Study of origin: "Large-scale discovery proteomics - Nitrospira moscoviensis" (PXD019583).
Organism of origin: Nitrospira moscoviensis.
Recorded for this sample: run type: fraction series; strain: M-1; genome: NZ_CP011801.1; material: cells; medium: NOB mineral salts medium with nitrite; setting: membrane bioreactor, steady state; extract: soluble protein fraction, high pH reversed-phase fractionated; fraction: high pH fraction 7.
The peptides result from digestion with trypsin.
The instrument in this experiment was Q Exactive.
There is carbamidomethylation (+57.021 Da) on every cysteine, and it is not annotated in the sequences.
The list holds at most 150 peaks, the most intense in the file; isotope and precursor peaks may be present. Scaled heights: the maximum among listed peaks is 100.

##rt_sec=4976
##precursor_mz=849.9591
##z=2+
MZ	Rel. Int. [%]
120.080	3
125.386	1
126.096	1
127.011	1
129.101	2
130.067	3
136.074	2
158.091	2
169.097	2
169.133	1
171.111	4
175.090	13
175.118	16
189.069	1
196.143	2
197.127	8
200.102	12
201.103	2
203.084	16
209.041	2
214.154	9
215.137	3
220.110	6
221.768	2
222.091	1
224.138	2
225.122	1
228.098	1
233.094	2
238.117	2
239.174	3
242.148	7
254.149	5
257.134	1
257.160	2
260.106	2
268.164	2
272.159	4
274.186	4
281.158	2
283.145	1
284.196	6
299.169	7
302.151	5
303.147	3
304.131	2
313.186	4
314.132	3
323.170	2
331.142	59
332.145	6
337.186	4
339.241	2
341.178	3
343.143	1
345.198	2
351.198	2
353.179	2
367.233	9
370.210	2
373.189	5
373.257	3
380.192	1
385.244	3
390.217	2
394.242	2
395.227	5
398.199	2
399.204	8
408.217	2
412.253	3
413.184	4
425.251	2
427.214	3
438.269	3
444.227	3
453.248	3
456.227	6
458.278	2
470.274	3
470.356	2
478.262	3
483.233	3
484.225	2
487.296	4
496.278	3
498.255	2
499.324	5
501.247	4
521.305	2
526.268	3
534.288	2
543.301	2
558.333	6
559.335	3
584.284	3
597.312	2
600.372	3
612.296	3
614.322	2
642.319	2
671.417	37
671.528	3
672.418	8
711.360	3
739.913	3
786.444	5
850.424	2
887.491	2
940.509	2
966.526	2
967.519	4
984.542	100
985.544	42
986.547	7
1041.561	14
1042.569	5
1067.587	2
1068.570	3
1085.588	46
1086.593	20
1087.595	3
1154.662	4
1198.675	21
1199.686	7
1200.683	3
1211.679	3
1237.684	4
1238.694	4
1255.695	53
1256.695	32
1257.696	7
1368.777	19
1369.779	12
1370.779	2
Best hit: MAQLGLTPTDIANVVR
Estimated probability: 99%
Monoisotopic mass: 1697.9134 Da; Explained intensity: 78%; Organism: Nitrospira moscoviensis; Neutral mass: 1697.904 Da
Peak assignments: 158.091 y1-NH3; 171.111 LG internal; 175.090 a2; 175.118 y1; 197.127 LT-H2O internal; 200.102 AQ internal; 201.103 AQ internal M+1; 203.084 b2; 214.154 QL-CO internal; 215.137 LT internal; 242.148 QL internal; 254.149 GLT-H2O internal; 257.160 y2-NH3; 272.159 GLT internal; 274.186 y2; 284.196 LGL internal; 299.169 QLG internal; 303.147 a3; 313.186 AQL internal; 314.132 PTD internal; 331.142 b3; 332.145 b3 M+1; 370.210 AQLG internal; 373.257 y3; 385.244 LGLT internal; 412.253 QLGL internal; 427.214 PTDI internal; 444.227 b4; 470.274 y4-NH3; 483.233 b5-H2O; 484.225 b5-NH3; 487.296 y4; 498.255 PTDIA internal; 501.247 b5; 534.288 y10-H2O^2; 543.301 y10^2; 558.333 y5; 559.335 y5 M+1; 612.296 PTDIAN internal; 671.417 y6; 672.418 y6 M+1; 739.913 y14-H2O^2; 786.444 y7; 887.491 y8; 966.526 y9-H2O; 967.519 y9-NH3; 984.542 y9; 985.544 y9 M+1; 986.547 y9 M+2; 1067.587 y10-H2O; 1068.570 y10-NH3; 1085.588 y10; 1086.593 y10 M+1; 1087.595 y10 M+2; 1198.675 y11; 1199.686 y11 M+1; 1200.683 y11 M+2; 1237.684 y12-H2O; 1238.694 y12-H2O M+1; 1255.695 y12; 1256.695 y12 M+1; 1257.696 y12 M+2; 1368.777 y13; 1369.779 y13 M+1; 1370.779 y13 M+2